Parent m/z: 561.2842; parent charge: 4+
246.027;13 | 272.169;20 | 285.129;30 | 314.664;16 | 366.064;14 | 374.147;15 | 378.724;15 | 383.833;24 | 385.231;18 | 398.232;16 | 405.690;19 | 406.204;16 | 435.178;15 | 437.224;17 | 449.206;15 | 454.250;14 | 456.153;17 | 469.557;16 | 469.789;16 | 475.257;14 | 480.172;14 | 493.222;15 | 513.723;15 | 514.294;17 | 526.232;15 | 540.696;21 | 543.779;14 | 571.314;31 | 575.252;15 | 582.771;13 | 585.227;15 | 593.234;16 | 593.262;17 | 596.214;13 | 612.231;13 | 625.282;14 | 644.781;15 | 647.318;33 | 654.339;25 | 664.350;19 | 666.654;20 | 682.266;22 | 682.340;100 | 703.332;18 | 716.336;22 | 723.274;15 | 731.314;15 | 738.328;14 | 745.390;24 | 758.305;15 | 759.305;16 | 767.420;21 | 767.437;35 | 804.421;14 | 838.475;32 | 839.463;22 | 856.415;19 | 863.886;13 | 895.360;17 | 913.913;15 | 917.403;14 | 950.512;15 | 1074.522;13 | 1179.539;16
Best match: KVHFDTQEHGPQAIT[Dehydrated]GLEPR
Confidence in the match: 0.40
Not ruled out: another sequence or form [0.60]
Neutral mass: 2241.108 Da
Peak labels: {"272.169": "y2", "475.257": "y9-NH3++", "514.294": "y4", "571.314": "y5", "654.339": "y6", "767.437": "y7", "838.475": "y8", "856.415": "b7", "1179.539": "b10"}

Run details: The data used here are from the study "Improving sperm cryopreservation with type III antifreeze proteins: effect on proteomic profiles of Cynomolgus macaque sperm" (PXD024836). Sample conditions: organism: Macaca fascicularis; material: sperm. Digestion of the proteins employed trypsin. The spectra were recorded on timsTOF Pro.